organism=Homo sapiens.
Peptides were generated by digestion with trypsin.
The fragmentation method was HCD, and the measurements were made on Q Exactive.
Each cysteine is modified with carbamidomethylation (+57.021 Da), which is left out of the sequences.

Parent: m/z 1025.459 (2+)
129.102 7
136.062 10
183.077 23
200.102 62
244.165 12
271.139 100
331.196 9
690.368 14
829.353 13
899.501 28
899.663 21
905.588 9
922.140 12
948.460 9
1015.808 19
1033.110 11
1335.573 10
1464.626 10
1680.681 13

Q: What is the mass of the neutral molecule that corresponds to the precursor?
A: Evaluating 2 × (m/z − 1.00728) gives 2048.903 Da.

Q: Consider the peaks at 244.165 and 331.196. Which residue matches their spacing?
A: For a gap of 87.031, the match is serine (S), with residue mass 87.032.

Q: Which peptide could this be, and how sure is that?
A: {"AQAVSEEEEEEEGKSSSPK": "firm, 99%"}

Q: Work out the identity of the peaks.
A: y1-H2O 129.10, b2-NH3 183.08, b2 200.10, y2 244.17, b3 271.14, y3 331.20, y7 690.37, y9 948.46, y12 1335.57, y13 1464.63, y15 1680.68

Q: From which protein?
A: ATP-dependent RNA helicase DDX24 (DDX24, Q9GZR7), residues 78 to 96.

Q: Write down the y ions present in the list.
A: y2, y3, y7, y9, y12, y13 and y15.

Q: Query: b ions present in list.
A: b2 and b3.